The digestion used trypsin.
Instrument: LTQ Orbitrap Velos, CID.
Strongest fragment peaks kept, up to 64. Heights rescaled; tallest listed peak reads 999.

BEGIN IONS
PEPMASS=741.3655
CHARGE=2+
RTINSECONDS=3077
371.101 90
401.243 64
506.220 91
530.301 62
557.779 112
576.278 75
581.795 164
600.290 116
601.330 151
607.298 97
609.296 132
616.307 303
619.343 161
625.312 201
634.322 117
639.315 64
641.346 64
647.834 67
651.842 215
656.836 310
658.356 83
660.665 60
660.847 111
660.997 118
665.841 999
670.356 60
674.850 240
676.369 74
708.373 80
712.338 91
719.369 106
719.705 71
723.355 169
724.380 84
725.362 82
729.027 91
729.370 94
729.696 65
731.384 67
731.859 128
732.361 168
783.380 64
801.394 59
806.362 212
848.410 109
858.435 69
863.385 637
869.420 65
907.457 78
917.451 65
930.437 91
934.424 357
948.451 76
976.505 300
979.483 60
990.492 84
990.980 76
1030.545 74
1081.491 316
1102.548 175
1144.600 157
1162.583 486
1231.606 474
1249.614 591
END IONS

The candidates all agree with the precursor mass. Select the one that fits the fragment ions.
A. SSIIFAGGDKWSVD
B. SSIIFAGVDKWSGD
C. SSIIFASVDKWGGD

It is A, SSIIFAGGDKWSVD.

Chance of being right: 99%
Labelled peaks:
- 665.841: b13-H2O++
- 863.385: y8
- 1249.614: b12
- 1162.583: b11
- 1231.606: b12-H2O
- 934.424: y9
- 1081.491: y10
- 616.307: y5-H2O
- 976.505: b10
- 674.850: b13++
- 806.362: y7
- 625.312: b12++
- 732.361: precursor-H2O++
- 581.795: b11++
- 619.343: b6
- 601.330: b6-H2O
- 634.322: y5
- 848.410: b9
- 506.220: y4
- 658.356: b7-H2O
- 676.369: b7